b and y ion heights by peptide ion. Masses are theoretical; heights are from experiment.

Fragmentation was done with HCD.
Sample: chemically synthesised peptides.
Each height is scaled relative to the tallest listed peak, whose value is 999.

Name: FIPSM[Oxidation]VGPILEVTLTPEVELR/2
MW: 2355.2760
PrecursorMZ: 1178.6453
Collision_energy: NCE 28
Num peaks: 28
175.119 25 y1
261.160 22 b2
288.203 33 y2
417.246 31 y3
516.314 19 y4
592.280 30 b5
645.357 17 y5
691.348 72 b6
742.409 283 y6
748.370 42 b7
804.964 8 y14++
843.457 165 y7
956.527 72 y17++
956.541 72 y8
958.507 41 b9
1048.569 999 y19++
1057.589 125 y9
1071.591 28 b10
1105.111 16 y20++
1156.657 94 y10
1200.633 8 b11
1285.700 100 y11
1299.702 18 b12
1398.784 81 y12
1400.749 9 b13
1608.921 67 y14
1665.942 101 y15
1765.011 23 y16

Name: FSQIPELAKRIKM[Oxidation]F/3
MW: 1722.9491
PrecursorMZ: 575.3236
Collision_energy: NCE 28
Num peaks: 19
166.086 29 y1
235.108 118 b2
313.122 25 y2
363.166 118 b3
441.217 9 y3
476.250 39 b4
511.813 29 y8++
576.334 18 y9++
624.860 999 y10++
681.402 299 y11++
706.425 12 b12++
710.402 7 y5
745.432 320 y12++
779.942 16 b13++
788.948 348 y13++
838.497 11 y6
909.534 16 y7
1022.618 8 y8
1248.713 40 y10

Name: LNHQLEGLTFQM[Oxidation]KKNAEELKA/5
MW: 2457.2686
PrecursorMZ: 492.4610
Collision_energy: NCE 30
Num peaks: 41
218.150 581 y2
228.134 67 b2
247.130 145 b4++
295.163 49 y5++
303.672 93 b5++
330.682 17 y6++
331.234 358 y3
365.193 470 b3
368.193 146 b6++
387.703 33 y7++
396.704 81 b7++
435.899 39 y11+++
451.751 100 y8++
453.246 49 b8++
460.277 174 y4
484.922 363 y12+++
493.252 999 b4
503.769 92 b9++
515.798 96 y9++
518.605 954 y13+++
519.601 143 b13+++
556.299 182 y14+++
562.299 116 b14+++
575.306 789 y15+++
589.316 667 y10++
589.319 667 y5
600.314 87 b15+++
606.336 517 b5
618.321 225 y16+++
653.345 271 y11++
660.356 159 y6
726.879 596 y12++
735.378 89 b6
774.399 225 y7
777.403 831 y13++
778.898 89 b13++
792.400 234 b7
862.456 99 y15++
902.494 43 y8
905.484 32 b8
1030.589 38 y9

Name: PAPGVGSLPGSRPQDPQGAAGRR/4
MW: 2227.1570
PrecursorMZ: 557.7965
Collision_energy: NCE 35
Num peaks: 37
130.085 12 y3+++
169.097 179 b2
175.119 79 y1
265.662 4 y5++
266.150 7 b3
294.172 10 y6++
323.171 14 b4
358.202 6 y7++
384.867 5 y11+++
388.242 7 y3
406.728 999 y8++
422.240 10 b5
459.279 9 y4
479.261 6 b6
484.919 8 y14+++
517.270 187 y15+++
554.964 31 y16+++
566.293 7 b7
576.797 27 y11++
583.975 51 y17+++
587.337 26 y6
602.982 360 y18+++
636.005 123 y19+++
655.012 269 y20+++
687.363 256 y21+++
698.364 11 y13++
711.042 22 y22+++
715.396 7 y7
726.874 11 y14++
775.401 187 y15++
812.449 51 y8
831.943 11 y16++
875.459 13 y17++
903.970 36 y18++
953.504 10 y19++
982.014 13 y20++
1152.587 20 y11